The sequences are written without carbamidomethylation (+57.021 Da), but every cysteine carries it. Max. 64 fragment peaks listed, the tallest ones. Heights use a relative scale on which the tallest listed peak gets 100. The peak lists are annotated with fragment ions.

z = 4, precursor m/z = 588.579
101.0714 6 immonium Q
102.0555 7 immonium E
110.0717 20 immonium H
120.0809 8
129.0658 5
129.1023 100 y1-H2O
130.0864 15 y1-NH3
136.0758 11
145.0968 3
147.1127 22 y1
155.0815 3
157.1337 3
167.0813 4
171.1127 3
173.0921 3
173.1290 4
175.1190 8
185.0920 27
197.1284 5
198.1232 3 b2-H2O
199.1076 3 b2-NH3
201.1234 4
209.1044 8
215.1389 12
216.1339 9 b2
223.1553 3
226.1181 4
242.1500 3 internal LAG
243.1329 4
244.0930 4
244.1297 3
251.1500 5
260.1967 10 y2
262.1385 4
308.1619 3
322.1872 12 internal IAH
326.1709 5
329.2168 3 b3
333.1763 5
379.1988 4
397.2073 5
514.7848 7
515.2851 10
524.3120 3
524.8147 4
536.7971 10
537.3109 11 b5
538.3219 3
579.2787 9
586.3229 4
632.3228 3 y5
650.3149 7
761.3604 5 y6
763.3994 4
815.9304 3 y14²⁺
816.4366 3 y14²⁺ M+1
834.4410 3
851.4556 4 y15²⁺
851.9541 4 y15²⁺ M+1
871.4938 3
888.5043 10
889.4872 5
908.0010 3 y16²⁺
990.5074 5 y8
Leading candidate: SKIAHLAGVKDQLTKENEELK (99%)
Explained intensity: 51%; Bond coverage: 10 of 20; Precursor neutral mass: 2350.287 Da; Order taken from the database: S1-K2, A4-H5, G8-L13, T14-K15, N17-E19

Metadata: Sample organism: Homo sapiens. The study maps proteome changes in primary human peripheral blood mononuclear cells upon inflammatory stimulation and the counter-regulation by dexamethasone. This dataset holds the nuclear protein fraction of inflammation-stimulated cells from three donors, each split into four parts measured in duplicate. Recorded for this sample: material: peripheral blood mononuclear cells; treatment: inflammatory stimulation; extract: nuclear proteins; method: Q Exactive LC-MS/MS. The protease here was trypsin. Fragmentation by HCD.